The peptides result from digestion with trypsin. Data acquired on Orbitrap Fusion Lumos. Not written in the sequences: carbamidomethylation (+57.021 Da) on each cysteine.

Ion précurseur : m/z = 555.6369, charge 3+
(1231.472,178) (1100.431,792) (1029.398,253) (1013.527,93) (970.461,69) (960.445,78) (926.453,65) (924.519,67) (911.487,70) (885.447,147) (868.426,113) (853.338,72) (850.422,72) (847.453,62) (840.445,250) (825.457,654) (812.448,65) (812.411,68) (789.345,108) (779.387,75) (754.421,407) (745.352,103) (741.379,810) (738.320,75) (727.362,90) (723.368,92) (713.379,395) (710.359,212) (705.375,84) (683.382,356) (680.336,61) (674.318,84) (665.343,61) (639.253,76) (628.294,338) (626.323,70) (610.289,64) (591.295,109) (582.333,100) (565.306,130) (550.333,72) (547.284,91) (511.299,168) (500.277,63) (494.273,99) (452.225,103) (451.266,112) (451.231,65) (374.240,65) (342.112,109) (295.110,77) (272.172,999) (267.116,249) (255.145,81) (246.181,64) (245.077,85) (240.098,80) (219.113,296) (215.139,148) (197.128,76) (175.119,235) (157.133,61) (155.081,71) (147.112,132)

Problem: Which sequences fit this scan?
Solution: GPSKEEIVAATAHLNK
Posterior probability: 99%

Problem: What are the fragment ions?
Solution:
  147.112 y1
  374.240 y3
  511.299 y4
  582.333 y5
  683.382 y6
  754.421 y7
  825.457 y8
  924.519 y9
  155.081 b2
  628.294 b6
  741.379 b7
  840.445 b8
  911.487 b9
  494.273 y4-NH3
  565.306 y5-NH3
  723.368 b7-H2O
  713.379 a7
  812.448 a8

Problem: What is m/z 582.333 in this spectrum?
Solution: m/z 582.333 = y5; the last 5 residues (AHLNK), charge 1+.

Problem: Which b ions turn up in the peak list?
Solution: b2, b6, b7, b8 and b9.

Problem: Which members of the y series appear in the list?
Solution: y1, y3, y4, y5, y6, y7, y8 and y9.